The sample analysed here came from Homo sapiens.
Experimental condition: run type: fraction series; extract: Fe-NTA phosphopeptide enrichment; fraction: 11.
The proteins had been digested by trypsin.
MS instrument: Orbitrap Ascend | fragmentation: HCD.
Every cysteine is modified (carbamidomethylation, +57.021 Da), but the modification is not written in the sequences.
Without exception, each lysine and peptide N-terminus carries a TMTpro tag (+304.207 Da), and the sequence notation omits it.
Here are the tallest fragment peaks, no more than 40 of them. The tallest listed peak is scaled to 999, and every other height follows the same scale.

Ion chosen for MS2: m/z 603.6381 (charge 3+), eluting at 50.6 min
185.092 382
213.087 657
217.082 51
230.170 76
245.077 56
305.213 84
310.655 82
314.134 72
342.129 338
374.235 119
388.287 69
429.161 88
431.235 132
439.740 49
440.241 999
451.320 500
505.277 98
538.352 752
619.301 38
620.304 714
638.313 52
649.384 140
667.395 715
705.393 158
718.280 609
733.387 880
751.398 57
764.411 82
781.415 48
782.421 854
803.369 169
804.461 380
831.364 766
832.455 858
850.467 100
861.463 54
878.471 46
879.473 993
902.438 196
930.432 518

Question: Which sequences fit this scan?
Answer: {"S[+79.9663]MDLVPDESK": "99%"}

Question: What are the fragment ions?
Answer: 451.32 [y1] | 538.35 [y2] | 667.40 [y3] | 782.42 [y4] | 879.47 [y5] | 440.24 [y5++] | 718.28 [b3] | 831.36 [b4] | 930.43 [b5] | 649.38 [y3-H2O] | 764.41 [y4-H2O] | 861.46 [y5-H2O] | 431.24 [y5-H2O++] | 505.28 [b2-H3PO4] | 620.30 [b3-H3PO4] | 733.39 [b4-H3PO4] | 832.46 [b5-H3PO4] | 803.37 [a4] | 902.44 [a5] | 185.09 [internal PD-CO] | 213.09 [internal PD] | 217.08 [internal ES] | 245.08 [internal DE] | 342.13 [internal PDE] | 429.16 [internal PDES] | 305.21 [tag ion]

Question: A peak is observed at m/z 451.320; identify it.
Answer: The peak at m/z 451.320 is the ion y1, which here means the last residue (K), charge 1+.

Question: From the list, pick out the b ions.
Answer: b3, b4 and b5.

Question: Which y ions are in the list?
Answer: y1, y2, y3, y4 and y5.

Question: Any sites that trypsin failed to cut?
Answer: No missed sites.